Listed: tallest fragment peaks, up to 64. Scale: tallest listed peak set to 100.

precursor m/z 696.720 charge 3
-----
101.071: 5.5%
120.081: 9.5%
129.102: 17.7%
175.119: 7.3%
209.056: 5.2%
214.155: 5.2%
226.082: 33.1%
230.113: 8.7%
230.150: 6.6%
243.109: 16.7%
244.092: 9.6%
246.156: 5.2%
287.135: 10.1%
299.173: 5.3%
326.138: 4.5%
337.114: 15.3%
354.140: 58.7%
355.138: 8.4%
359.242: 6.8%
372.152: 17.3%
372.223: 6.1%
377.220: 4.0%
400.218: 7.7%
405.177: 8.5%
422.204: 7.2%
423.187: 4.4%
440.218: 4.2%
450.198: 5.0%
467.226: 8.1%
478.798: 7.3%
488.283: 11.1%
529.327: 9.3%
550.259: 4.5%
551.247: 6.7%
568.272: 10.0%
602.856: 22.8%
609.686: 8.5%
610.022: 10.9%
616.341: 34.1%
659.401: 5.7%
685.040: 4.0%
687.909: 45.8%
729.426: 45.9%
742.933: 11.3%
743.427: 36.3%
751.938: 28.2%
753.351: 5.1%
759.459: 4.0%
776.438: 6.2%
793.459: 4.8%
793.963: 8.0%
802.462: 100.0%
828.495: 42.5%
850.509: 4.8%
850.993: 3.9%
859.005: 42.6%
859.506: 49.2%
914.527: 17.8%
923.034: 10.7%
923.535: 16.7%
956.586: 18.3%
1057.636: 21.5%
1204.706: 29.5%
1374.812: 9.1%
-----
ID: ENQLTQGIFTKVIQEIAR
Estimated confidence: confident
PTMs: none | Elemental formula: C92H154N26O29 | Monoisotopic mass: 2087.1375 Da
Assignments:
101.071 imm. Q
120.081 imm. F
175.119 y1
226.082 b2-H2O
230.113 int. TQ
230.150 int. TK
243.109 int. NQ
244.092 b2
246.156 y2
287.135 int. TQG
299.173 int. QGI
354.140 b3-H2O
359.242 y3
372.152 b3
377.220 int. FTK
400.218 int. LTQG
467.226 b4-H2O
478.798 y8²⁺
488.283 y4
529.327 y9²⁺
568.272 b5-H2O
602.856 y10²⁺
616.341 y5
659.401 y11²⁺
687.909 y12²⁺
729.426 y6
742.933 y13-H2O²⁺
743.427 y13-NH3²⁺
751.938 y13²⁺
753.351 b7-H2O
793.459 y14-H2O²⁺
793.963 y14-H2O²⁺ iso1
802.462 y14²⁺
828.495 y7
859.005 y15²⁺
859.506 y15²⁺ iso1
914.527 y16-NH3²⁺
923.034 y16²⁺
923.535 y16²⁺ iso1
956.586 y8
1057.636 y9
1204.706 y10
1374.812 y12

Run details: The sample: run type: standard. Ions fragmented via HCD. Material: synthetic peptides.